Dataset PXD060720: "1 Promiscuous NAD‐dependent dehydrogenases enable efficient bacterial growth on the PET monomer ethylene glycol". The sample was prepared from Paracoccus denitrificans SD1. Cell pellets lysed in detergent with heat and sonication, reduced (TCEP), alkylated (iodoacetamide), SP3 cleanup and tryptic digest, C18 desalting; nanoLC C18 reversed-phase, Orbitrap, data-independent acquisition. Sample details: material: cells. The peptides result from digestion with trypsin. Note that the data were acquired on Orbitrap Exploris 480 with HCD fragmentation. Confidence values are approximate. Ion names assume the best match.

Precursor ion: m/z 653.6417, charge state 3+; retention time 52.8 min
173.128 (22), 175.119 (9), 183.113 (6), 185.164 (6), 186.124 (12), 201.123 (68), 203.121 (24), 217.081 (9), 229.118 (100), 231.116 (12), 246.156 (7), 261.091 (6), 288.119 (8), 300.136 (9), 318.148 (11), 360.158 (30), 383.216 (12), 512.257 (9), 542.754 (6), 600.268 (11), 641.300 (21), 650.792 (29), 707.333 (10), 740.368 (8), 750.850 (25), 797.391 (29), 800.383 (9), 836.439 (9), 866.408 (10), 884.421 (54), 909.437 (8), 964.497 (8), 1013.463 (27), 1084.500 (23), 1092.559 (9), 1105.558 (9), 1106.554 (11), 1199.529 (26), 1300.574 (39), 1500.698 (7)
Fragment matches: {"b2+": 229.118, "a2+": 201.123, "y8+": 884.421, "y12+": 1300.574, "b3+": 360.158, "y12++": 650.792, "y7+": 797.391, "y9+": 1013.463, "y11+": 1199.529, "y14++": 750.850, "MV-CO internal": 203.121, "y10+": 1084.500, "y5+": 641.300, "MV internal": 231.116, "y3+": 383.216, "MVS internal": 318.148, "y11++": 600.268, "y13++": 707.333, "y8-H2O+": 866.408, "y1+": 175.119, "MVS-H2O internal": 300.136, "y4+": 512.257, "TD internal": 217.081, "y15++": 800.383, "y6+": 740.368, "TDA internal": 288.119, "y2+": 246.156, "y14+": 1500.698, "y10++": 542.754, "EM internal": 261.091}
Possible identities:
* VEMVSITDAESGVEEHAR: almost certain, 99%
Mods: none
Molecular formula: C80H131N23O32S
Precursor error: -0.9 ppm
Explained intensity: 87%
Bonds covered: 16 of 17
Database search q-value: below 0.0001
Protein's organism: Paracoccus denitrificans
Residues whose order the peaks leave open: V1-E2